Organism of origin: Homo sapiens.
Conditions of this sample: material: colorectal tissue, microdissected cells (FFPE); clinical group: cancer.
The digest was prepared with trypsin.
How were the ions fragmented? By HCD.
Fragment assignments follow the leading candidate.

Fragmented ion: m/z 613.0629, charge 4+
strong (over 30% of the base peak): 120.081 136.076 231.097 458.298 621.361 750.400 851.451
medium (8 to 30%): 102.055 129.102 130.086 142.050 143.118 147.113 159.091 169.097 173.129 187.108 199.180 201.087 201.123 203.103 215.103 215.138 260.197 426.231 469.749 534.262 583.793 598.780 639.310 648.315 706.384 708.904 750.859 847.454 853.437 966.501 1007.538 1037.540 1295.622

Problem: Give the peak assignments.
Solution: 147.11 y1, 260.20 y2, 458.30 y4, 621.36 y5, 750.40 y6, 851.45 y7, 426.23 y7^2, 1007.54 y9, 215.10 b2, 966.50 b9, 1037.54 b10, 583.79 b11^2, 1295.62 b12, 648.32 b12^2, 129.10 y1-H2O, 130.09 y1-NH3, 639.31 b12-H2O^2, 187.11 a2, 169.10 internal-PA, 173.13 internal-VT-CO, 201.09 internal-AE, 201.12 internal-VT, 203.10 internal-TE-CO, 215.14 internal-TL, 231.10 internal-TE, 102.06 immonium E, 120.08 immonium F, 136.08 immonium Y

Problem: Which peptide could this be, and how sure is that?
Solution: VDGPAQRELAEEFGVTEYPTLK, confident

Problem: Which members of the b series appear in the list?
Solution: b2, b9, b10, b11 and b12.

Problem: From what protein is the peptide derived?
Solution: Protein disulfide-isomerase A2 (PDIA2, Q13087), residues 100 to 121.

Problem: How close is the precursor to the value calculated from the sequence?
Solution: +2.1 ppm, based on a calculated m/z of 613.0616.

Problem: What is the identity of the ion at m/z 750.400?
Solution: m/z 750.400 is identified as y6, representing the last 6 residues (EYPTLK), charge 1+.